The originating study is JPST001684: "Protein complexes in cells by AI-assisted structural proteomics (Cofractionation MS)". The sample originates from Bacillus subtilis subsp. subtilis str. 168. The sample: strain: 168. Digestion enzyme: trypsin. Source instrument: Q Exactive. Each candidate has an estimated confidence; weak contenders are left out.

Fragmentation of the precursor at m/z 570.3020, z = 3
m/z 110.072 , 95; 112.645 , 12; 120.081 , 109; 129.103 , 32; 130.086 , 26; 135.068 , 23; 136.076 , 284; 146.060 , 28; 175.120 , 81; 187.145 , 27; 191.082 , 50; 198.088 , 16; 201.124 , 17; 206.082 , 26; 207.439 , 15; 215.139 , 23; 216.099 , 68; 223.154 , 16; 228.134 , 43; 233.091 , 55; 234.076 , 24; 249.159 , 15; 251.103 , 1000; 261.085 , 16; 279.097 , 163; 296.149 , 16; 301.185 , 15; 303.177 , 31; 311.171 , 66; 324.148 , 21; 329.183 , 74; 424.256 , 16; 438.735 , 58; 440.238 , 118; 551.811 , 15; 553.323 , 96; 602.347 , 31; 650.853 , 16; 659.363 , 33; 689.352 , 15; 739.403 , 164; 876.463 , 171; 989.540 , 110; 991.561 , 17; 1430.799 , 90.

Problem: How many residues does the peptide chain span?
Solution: Number of residues: 13.

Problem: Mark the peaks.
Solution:
251.103  a2
136.076  immonium Y
876.463  y6
739.403  y5
279.097  b2
440.238  y3
989.540  y7
553.323  y4
110.072  immonium H
1430.799  y11
175.120  y1
329.183  internal-LNT
216.099  internal-NT
311.171  internal-LNT-18
438.735  y6(2+)
228.134  internal-LN
659.363  y10(2+)
602.347  y9(2+)
303.177  y2
187.145  internal-TL-28
215.139  internal-TL
324.148  internal-HW
296.149  internal-HW-28
650.853  y10-17(2+)
261.085  b2-18
198.088  internal-NT-18
551.811  y8(2+)

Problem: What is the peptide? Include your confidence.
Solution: DYLNTLLHWIHQR - very strong, 99%